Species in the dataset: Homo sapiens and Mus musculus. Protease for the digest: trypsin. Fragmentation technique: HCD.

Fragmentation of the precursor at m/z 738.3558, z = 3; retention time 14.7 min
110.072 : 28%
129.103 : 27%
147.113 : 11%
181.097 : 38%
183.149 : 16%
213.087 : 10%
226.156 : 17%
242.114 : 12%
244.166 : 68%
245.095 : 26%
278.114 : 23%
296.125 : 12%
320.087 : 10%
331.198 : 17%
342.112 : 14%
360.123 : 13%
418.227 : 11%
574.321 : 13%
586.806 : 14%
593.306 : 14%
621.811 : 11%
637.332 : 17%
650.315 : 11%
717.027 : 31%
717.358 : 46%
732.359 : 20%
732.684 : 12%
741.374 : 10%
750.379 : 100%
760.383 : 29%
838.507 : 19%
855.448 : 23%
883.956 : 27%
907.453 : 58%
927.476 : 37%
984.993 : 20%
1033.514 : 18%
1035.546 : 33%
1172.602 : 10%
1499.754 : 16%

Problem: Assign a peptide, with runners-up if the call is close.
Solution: M[+15.9949]PDSGPLPETHKFGEGVSSPK (99%)

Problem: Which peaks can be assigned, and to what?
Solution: imm(H) at 110.072 | y1-H2O at 129.103 | y1 at 147.113 | b2-CH4SO at 181.097 | internal PD at 213.087 | y2-H2O at 226.156 | internal SGP at 242.114 | y2 at 244.166 | b2 at 245.095 | b3-CH4SO at 296.125 | y3 at 331.198 | b3-H2O at 342.112 | b3 at 360.123 | y4 at 418.227 | y6 at 574.321 | y11++ at 586.806 | internal PETHK at 593.306 | y12++ at 637.332 | b7-CH4SO at 650.315 | precursor-CH4SO+++ at 717.027 | precursor-CH4SO+++ isotope at 717.358 | precursor-H2O+++ at 732.359 | precursor-NH3+++ at 732.684 | y14-H2O++ at 741.374 | y14++ at 750.379 | y8 at 760.383 | y16++ at 855.448 | y17++ at 883.956 | y9 at 907.453 | y18++ at 927.476 | y19++ at 984.993 | y20++ at 1033.514 | y10 at 1035.546 | y11 at 1172.602 | y14 at 1499.754